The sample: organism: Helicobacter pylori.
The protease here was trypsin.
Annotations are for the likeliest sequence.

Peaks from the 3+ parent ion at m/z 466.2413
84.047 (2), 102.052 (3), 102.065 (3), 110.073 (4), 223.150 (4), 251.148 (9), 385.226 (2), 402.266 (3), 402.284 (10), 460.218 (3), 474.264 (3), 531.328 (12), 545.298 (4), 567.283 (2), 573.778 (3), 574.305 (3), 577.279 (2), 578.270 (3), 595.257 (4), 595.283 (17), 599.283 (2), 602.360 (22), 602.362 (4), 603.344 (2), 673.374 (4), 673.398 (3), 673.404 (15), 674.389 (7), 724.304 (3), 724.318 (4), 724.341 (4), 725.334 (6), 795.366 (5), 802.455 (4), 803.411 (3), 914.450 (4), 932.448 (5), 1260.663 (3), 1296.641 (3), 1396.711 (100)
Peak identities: 402.284 [y3+], 531.328 [y4+], 602.362 [y5+], 673.398 [y6+], 802.455 [y7+], 251.148 [b2+], 595.283 [b5+], 724.318 [b6+], 795.366 [b7+], 914.450 [y8-NH3+], 577.279 [b5-H2O+], 1396.711 [p+], 110.073 [imm. H]
Putative peptide: HLTNEEAAEVRK
ID confidence: confident
Molecular formula: C58H97N19O21
Bond coverage: 6 of 11
From protein: Catalase (katA, P77872)
Taxon: Helicobacter pylori
Order not fixed by the main ion series: H1-L2, T3-E5, V10-K12